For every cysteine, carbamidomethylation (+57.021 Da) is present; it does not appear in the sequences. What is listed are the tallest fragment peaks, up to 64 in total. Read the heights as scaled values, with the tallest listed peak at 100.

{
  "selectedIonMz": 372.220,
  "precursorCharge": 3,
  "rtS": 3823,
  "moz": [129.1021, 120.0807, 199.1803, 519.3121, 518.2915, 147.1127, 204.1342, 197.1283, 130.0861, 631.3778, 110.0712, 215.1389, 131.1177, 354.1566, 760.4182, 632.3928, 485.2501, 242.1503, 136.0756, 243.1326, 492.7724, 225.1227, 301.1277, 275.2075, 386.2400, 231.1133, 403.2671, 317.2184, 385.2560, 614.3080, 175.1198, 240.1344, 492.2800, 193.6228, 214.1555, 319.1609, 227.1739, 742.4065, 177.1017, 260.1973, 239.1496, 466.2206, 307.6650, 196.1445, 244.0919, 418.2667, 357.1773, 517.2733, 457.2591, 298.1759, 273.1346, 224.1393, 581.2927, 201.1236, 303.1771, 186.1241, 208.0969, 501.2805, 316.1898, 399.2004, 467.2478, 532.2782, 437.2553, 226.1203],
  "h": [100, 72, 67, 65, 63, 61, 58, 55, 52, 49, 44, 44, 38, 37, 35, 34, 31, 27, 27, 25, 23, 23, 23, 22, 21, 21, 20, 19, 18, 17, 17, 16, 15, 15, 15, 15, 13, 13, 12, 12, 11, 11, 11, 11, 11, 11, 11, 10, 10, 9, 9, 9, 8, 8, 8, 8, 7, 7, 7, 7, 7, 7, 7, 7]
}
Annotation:
129.1021,y(1)-H2O
130.0861,y(1)-NH3
147.1127,y(1)
193.6228,y(3)-NH3++
214.1555,a(2)
224.1393,b(2)-H2O
225.1227,b(2)-NH3
242.1503,b(2)
275.2075,y(2)
316.1898,y(5)++
357.1773,IDQ internal
385.2560,y(3)-H2O
386.2400,y(3)-NH3
403.2671,y(3)
437.2553,y(7)++
467.2478,b(4)-NH3
492.2800,y(8)-H2O++
492.7724,y(8)-NH3++
501.2805,y(8)++
518.2915,y(4)
631.3778,y(5)
742.4065,y(6)-H2O
760.4182,y(6)
Candidates, best first:
  LQLEIDQKK (confidence 0.99)
PTMs: none
Elemental formula: C49H87N13O16
Source protein: Nuclear migration protein nudC (Nudc, O35685)
Protein positions: 115-123

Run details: Species: Mus musculus. Proteins were digested with trypsin. Spectra were acquired by HCD fragmentation; the instrument was Orbitrap Exploris 480.